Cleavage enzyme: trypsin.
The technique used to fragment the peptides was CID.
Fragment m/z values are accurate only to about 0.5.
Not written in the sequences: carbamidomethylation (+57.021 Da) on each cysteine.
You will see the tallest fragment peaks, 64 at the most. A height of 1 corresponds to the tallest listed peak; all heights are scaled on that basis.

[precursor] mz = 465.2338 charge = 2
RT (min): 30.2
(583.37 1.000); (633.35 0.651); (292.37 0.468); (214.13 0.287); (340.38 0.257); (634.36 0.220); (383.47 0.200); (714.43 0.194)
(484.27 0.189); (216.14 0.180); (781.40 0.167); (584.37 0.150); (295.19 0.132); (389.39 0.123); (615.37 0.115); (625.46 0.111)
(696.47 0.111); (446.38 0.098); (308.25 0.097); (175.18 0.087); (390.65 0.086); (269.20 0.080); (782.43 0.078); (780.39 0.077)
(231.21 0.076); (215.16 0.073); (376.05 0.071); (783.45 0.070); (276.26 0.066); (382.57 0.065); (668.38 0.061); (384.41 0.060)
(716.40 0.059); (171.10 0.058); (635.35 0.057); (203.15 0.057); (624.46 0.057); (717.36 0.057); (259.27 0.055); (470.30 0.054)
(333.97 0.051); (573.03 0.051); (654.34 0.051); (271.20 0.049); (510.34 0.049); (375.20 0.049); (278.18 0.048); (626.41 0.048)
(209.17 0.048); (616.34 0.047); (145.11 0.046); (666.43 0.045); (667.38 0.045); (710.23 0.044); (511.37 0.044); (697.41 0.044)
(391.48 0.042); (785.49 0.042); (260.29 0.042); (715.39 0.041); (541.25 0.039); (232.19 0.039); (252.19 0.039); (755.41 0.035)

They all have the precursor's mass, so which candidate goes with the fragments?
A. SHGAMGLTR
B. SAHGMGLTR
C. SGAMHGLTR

Chosen: C (SGAMHGLTR). Matched b and y ions by option: 9 for A, 10 for B and 15 for C.

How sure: 0.99
Interpreted peaks:
* 145.11 = b2
* 175.18 = y1
* 216.14 = b3
* 259.27 = y2-NH3
* 276.26 = y2
* 292.37 = y5²⁺
* 389.39 = y3
* 446.38 = y4
* 484.27 = b5
* 541.25 = b6
* 583.37 = y5
* 584.37 = y5 isotope
* 654.34 = b7
* 696.47 = y6-H2O
* 714.43 = y6
* 715.39 = y6 isotope
* 755.41 = b8
* 785.49 = y7